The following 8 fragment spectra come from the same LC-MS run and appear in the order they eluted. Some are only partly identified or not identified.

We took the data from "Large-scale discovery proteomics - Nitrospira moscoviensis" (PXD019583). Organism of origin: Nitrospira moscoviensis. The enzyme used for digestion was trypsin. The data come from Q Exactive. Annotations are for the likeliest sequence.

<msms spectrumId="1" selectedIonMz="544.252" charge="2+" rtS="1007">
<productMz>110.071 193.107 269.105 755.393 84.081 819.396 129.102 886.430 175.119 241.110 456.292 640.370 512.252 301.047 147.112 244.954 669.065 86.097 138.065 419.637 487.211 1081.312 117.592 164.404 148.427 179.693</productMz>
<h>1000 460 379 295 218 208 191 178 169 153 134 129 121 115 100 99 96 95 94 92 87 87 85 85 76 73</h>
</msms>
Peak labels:
86.097	imm(L/I)
110.071	imm(H)
175.119	y1
241.110	a2
269.105	b2
456.292	y4
512.252	p-CH4SO 2+
819.396	y7
Candidates:
#1 HMDM(ox)TPALR - 90%
Chemical formula: C44H74N14O14S2
Cleavages seen: 3 of 8
Observed mass: 1086.489 Da

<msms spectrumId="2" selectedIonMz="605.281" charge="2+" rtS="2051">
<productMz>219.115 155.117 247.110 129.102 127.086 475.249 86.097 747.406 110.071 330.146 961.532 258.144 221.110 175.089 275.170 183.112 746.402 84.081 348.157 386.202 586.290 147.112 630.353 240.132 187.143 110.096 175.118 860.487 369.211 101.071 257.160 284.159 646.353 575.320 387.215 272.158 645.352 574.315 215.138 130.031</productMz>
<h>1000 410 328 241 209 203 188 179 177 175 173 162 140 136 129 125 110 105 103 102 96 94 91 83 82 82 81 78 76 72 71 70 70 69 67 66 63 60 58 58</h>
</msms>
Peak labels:
86.097	imm(L/I)
175.089	a2
175.118	y1
630.353	y6
Candidates:
#1 AMETM(ox)AEALAR - 55%
#2 AM(ox)ETMAEALAR - 5%
Observed mass: 1208.547 Da
Looks chimeric with: M(ox)VTITAVAEQK [z=2] - y1 147.112, b2 247.110, y2 275.170, b3 348.157, y4 475.249, y6 645.352, y7 746.402

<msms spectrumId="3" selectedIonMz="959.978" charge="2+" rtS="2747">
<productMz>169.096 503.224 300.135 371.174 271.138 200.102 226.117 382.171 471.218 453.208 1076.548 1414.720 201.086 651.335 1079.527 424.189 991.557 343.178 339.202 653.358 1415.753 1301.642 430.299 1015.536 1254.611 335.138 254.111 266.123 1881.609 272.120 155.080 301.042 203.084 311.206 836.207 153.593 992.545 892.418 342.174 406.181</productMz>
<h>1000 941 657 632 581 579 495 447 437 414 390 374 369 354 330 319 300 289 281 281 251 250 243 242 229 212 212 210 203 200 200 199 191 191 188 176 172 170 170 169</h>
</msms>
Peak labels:
201.086	b2
254.111	b3-H2O
272.120	b3
382.171	b4-H2O
430.299	y4
453.208	b5-H2O
471.218	b5
1015.536	y10-CH4SO
1079.527	y10
Candidates:
#1 EAAQALQQSTAQM(ox)DALVK - 90%
Chemical formula: C79H135N23O30S
Cleavages seen: 5 of 17
Observed mass: 1917.941 Da

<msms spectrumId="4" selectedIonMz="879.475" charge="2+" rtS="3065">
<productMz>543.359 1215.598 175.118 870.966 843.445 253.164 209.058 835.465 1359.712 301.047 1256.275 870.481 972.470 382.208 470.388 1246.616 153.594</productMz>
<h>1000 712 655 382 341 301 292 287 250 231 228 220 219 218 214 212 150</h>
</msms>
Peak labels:
175.118	y1
253.164	b2-NH3
382.208	b3-NH3
543.359	y5
843.445	b7
870.481	p-H2O 2+
870.966	p-NH3 2+
972.470	b8
1215.598	b10
1246.616	y11
1359.712	y12
Candidates:
#1 IRELMAEEKDVVGLR - 90%
Chemical formula: C75H132N22O24S
Cleavages seen: 6 of 14
Observed mass: 1756.935 Da

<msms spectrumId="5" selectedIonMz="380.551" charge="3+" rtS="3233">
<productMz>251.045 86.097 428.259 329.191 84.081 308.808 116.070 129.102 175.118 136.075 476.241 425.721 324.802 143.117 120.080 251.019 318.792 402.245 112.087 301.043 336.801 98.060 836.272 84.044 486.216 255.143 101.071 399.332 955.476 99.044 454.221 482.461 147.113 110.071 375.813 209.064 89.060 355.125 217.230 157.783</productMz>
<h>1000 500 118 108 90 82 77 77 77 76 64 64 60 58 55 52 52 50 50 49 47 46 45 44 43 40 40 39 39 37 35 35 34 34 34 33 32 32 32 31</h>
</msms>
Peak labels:
84.044	imm(E-H2O)
86.097	imm(L/I)
112.087	imm(R-NH3)
175.118	y1
255.143	y2-NH3
329.191	y3
428.259	y4
486.216	b5
Candidates:
#1 LEGADILVGPR - 90%
Chemical formula: C50H86N14O16
Cleavages seen: 4 of 10
Observed mass: 1138.631 Da

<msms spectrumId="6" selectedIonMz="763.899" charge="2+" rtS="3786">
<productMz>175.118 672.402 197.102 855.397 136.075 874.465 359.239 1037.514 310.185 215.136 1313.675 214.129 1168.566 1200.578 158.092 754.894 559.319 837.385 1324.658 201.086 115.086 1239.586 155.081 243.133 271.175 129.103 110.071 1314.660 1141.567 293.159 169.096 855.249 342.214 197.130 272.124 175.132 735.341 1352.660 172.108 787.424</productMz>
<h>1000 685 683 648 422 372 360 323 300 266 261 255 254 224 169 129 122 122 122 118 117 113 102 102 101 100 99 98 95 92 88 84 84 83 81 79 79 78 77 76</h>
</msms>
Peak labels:
136.075	imm(Y)
158.092	y1-NH3
175.118	y1
197.102	b2-NH3
201.086	internal-AE
214.129	b2
271.175	y2-NH3
272.124	internal-AEA
310.185	b3-NH3
342.214	y3-NH3
359.239	y3
559.319	y5
672.402	y6
754.894	p-H2O 2+
787.424	y7
837.385	b7-H2O
855.397	b7
874.465	y8
1037.514	y9
1168.566	b10
1200.578	y10
1239.586	b11
1313.675	y11
1352.660	b12
Candidates:
#1 GRLYYSDIAEALR - 99%
Chemical formula: C68H107N19O21
Cleavages seen: 10 of 12
Observed mass: 1525.783 Da

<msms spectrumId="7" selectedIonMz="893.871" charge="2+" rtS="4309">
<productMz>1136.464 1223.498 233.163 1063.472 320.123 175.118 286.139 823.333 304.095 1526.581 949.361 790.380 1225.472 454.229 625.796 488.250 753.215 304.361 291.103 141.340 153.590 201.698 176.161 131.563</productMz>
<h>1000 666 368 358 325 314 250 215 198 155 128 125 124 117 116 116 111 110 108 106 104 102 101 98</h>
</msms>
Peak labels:
175.118	y1
233.163	a2
304.095	internal-DGM
320.123	internal-FDG
823.333	y6
1136.464	y9
1223.498	b11
1526.581	y13
Candidates:
#1 LFDGMSPSEMQEMER - 90%
Chemical formula: C73H115N19O27S3
Cleavages seen: 5 of 14
Observed mass: 1785.727 Da

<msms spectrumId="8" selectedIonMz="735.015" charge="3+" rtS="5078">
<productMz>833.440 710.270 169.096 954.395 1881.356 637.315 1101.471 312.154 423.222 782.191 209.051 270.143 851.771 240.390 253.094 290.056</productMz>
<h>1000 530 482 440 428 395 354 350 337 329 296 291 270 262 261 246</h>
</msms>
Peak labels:
169.096	internal-PA
253.094	internal-HD
270.143	internal-PAT
312.154	internal-PVD
423.222	y3
637.315	y5
710.270	b6
833.440	y7
954.395	b8
1101.471	b9
Candidates:
#1 VNDEHDPFFPATPVDVFEK - 90%
Chemical formula: C102H143N23O32
Cleavages seen: 6 of 18
Observed mass: 2202.023 Da